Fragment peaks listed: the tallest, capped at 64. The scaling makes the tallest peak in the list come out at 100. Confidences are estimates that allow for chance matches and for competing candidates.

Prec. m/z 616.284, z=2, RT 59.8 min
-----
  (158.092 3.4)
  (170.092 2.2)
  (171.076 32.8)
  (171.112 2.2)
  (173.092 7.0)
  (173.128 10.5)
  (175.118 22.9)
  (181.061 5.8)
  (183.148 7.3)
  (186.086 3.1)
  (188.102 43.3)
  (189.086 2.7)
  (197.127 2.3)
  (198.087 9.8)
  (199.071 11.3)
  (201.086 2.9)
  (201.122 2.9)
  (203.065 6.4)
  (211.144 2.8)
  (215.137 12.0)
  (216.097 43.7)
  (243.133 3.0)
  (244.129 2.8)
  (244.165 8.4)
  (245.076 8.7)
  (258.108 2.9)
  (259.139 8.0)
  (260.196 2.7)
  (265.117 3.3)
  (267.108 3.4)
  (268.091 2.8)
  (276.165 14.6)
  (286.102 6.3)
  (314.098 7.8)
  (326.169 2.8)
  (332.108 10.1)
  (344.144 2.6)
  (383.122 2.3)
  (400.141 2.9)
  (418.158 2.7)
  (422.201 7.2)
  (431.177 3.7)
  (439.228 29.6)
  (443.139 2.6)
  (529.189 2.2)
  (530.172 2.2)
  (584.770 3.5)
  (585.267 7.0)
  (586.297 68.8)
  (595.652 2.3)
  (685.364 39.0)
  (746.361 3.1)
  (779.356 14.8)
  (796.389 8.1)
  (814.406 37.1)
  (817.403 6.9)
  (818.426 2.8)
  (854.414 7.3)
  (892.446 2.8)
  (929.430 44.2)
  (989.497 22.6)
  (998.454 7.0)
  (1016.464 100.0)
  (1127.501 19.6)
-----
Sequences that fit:
  NTSDEVFYTR (near certain, 99%)
Modified residues: none
Formula: C53H78N14O20
Calculated monoisotopic mass: 1230.5517 Da
Share of listed intensity explained: 76%
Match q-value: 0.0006
Observed mass: 1230.553 Da
Labelled peaks: 175.118 -> y1, 276.165 -> y2, 439.228 -> y3, 586.297 -> y4, 685.364 -> y5, 814.406 -> y6, 929.430 -> y7, 1016.464 -> y8, 216.097 -> b2, 418.158 -> b4, 158.092 -> y1-NH3, 259.139 -> y2-NH3, 422.201 -> y3-NH3, 796.389 -> y6-H2O, 998.454 -> y8-H2O, 198.087 -> b2-H2O, 199.071 -> b2-NH3, 286.102 -> b3-NH3, 400.141 -> b4-H2O, 529.189 -> b5-H2O, 530.172 -> b5-NH3, 188.102 -> a2, 171.076 -> int(TS-H2O), 189.086 -> int(TS), 203.065 -> int(SD), 245.076 -> int(DE), 265.117 -> int(YT), 314.098 -> int(SDE-H2O), 332.108 -> int(SDE), 344.144 -> int(DEV), 431.177 -> int(SDEV)

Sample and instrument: The digestion used trypsin. Acquisition instrument: Q Exactive.